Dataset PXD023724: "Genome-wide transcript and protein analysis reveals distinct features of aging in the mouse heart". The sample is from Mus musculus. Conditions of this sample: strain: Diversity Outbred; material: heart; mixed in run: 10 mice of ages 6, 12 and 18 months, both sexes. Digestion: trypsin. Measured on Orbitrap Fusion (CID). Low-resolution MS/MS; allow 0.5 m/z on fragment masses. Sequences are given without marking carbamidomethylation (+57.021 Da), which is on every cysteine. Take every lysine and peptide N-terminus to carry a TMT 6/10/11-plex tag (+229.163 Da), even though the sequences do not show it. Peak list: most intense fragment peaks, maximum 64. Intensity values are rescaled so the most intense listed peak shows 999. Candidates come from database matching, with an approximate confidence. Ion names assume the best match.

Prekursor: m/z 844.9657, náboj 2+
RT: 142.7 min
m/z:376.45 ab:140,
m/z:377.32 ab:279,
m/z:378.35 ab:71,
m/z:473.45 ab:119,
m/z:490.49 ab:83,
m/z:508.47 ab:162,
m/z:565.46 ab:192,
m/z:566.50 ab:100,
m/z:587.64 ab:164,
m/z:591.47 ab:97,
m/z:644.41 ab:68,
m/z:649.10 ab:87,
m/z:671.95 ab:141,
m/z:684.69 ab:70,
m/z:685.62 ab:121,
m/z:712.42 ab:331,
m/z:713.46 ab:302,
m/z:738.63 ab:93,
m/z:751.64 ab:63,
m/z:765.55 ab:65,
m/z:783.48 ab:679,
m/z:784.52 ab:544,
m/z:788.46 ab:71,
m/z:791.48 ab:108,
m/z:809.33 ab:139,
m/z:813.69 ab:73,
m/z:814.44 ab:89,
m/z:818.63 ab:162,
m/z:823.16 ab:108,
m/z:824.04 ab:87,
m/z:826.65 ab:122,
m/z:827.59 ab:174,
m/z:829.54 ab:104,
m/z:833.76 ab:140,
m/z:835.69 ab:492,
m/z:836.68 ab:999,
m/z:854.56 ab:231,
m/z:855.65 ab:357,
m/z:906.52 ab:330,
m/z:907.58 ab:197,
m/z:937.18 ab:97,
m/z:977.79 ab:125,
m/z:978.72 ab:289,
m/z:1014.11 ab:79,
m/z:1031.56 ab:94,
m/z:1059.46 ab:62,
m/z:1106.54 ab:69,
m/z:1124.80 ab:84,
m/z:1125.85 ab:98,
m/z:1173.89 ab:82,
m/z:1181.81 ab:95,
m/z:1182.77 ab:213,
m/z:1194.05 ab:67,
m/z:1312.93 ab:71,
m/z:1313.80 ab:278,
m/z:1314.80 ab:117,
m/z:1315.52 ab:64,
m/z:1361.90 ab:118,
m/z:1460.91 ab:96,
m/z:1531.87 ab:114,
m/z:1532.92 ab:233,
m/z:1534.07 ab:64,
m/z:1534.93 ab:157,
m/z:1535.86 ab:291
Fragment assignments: 376.45: y1+ +K | 490.49: y2+ +N | 591.47: y3+ +T | 738.63: y4+ +F | 835.69: y5+ +P | 906.52: y6+ +A | 977.79: y7+ +A | 1124.80: y8+ +F | 1181.81: y9+ +G | 1312.93: y10+ +M | 377.32: b1+ +F | 508.47: b2+ +M | 565.46: b3+ +G | 712.42: b4+ +F | 783.48: b5+ +A | 854.56: b6+ +A | 1313.80: b10+ | 473.45: y2-NH3+ | 818.63: y5-NH3+ | 1106.54: y8-H2O+ | 765.55: b5-H2O+ | 684.69: a4+ | 378.35: b1+ iso1 | 907.58: y6+ iso1 | 1314.80: b10+ iso1
Match: FMGFAAPFTNK (confidence 99%)
Mass error: +0.4 ppm
Backbone bonds with an ion: 10 of 10
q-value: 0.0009
Protein match: Coenzyme Q-binding protein COQ10 homolog B, mitochondrial (Coq10a, E9Q3H6)
Order not fixed by the main ion series: none